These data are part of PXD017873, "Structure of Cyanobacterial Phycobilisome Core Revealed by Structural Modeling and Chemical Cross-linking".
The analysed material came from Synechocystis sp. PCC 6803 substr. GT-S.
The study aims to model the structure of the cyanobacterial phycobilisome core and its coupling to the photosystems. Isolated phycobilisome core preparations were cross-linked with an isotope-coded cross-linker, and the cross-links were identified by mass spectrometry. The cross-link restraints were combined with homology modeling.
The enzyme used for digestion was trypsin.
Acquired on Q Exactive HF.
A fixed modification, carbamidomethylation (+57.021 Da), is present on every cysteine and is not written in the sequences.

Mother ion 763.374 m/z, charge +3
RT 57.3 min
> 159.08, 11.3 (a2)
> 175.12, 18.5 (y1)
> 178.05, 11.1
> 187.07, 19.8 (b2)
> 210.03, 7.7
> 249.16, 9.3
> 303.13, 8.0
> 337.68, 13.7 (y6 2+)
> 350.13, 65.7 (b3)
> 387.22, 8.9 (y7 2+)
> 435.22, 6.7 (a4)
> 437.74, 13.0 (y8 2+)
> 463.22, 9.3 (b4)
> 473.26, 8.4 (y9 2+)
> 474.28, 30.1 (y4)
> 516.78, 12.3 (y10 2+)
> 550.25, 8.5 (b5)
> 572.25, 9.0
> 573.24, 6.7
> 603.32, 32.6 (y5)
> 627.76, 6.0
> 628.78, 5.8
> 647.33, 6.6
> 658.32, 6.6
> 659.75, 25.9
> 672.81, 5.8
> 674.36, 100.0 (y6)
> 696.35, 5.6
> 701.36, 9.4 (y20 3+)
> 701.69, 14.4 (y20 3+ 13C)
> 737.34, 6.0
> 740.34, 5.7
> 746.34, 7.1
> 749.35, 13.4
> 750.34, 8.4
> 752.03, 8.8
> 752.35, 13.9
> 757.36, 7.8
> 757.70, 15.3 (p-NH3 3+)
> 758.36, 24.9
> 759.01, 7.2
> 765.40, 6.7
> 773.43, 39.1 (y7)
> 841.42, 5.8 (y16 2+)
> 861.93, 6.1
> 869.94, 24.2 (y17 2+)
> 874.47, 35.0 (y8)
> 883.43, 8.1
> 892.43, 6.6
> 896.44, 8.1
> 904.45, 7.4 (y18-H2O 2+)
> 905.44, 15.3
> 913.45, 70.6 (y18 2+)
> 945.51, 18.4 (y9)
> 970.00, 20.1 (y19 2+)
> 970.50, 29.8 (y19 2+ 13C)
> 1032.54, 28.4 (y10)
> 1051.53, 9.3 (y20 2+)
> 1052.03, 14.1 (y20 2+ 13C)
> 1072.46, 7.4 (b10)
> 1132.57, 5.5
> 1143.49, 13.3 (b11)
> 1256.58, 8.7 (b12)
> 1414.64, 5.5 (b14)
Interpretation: GEYLSGSQLDALSATVAEGNKR and a sodium ion in place of a proton (+21.982 Da), position not fixed by the fragments
Confidence: probable
Source protein: C-phycocyanin beta subunit (cpcB, Q54714)
Position in protein: 16-37